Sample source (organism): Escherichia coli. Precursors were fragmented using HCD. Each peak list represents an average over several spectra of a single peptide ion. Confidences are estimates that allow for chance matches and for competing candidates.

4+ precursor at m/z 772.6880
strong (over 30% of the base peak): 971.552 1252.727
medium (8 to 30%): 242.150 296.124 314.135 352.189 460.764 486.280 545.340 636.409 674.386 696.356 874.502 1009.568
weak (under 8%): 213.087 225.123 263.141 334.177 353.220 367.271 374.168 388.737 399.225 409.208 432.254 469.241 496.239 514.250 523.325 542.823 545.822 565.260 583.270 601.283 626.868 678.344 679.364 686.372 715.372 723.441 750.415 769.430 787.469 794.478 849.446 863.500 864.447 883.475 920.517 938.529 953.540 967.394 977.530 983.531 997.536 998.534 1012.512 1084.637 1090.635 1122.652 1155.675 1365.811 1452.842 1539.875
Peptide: IQPIAISASGALPDTLSSLPALPSLEGLTVR
Probability: 0.99
Not ruled out: -
Mods: none
Calculated monoisotopic mass: 3086.7227 Da
Bonds covered: 19 of 30
Organism: Escherichia coli
Order not shown by the fragments: I1-Q2, P3-A5, S9-G10, P13-L16, G27-R31
Fragment assignments:
971.552 → y9
1252.727 → y12
242.150 → b2
486.280 → y9(2+)
1009.568 → b11
636.409 → b6
545.340 → y5
874.502 → y8
314.135 → internal PDT
674.386 → y6
296.124 → internal PDT-18
523.325 → b5
787.469 → y7
1122.652 → b12
1084.637 → y10
626.868 → y12(2+)
225.123 → b2-17
514.250 → internal PDTLS
1155.675 → y11
1539.875 → y15
213.087 → internal PD
1452.842 → y14
938.529 → b10
863.500 → b9-18
1365.811 → y13
723.441 → b7
920.517 → b10-18
794.478 → b8
601.283 → internal PDTLSS
542.823 → y10(2+)
953.540 → y9-18